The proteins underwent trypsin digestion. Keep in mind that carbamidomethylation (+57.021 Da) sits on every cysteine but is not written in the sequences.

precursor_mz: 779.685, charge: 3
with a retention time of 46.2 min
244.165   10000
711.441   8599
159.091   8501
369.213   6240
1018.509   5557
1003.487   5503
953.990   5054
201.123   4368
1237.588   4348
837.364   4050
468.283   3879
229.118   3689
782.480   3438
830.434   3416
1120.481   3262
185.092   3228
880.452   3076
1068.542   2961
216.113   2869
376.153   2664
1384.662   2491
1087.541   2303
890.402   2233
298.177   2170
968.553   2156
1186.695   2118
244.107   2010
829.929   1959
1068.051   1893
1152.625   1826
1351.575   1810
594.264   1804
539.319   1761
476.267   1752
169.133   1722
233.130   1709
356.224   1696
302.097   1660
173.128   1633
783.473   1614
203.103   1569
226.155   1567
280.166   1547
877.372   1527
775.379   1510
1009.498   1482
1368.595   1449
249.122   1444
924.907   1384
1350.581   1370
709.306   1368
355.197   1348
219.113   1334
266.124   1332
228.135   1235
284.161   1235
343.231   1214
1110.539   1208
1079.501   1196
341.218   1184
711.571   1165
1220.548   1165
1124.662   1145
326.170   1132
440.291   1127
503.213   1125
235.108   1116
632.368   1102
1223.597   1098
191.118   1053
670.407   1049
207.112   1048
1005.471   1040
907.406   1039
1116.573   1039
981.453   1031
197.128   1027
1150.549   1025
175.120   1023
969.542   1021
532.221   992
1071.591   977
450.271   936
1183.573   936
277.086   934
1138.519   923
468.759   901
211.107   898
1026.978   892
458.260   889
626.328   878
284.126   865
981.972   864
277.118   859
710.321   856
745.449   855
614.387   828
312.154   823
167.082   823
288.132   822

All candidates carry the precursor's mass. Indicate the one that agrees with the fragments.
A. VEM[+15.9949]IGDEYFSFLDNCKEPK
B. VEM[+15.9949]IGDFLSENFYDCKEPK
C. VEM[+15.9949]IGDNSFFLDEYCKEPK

Candidate A: VEM[+15.9949]IGDEYFSFLDNCKEPK.

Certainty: 0.99
Annotated peaks: 201.123 -> a2, 211.107 -> b2-H2O, 226.155 -> y2-H2O, 229.118 -> b2, 244.165 -> y2, 302.097 -> internal GDE, 312.154 -> b3-CH4SO, 355.197 -> y3-H2O, 376.153 -> b3, 532.221 -> internal NCKE, 775.379 -> y6, 890.402 -> y7, 924.907 -> y15^2, 981.453 -> y16^2, 1003.487 -> y8, 1150.549 -> y9, 1237.588 -> y10, 1384.662 -> y11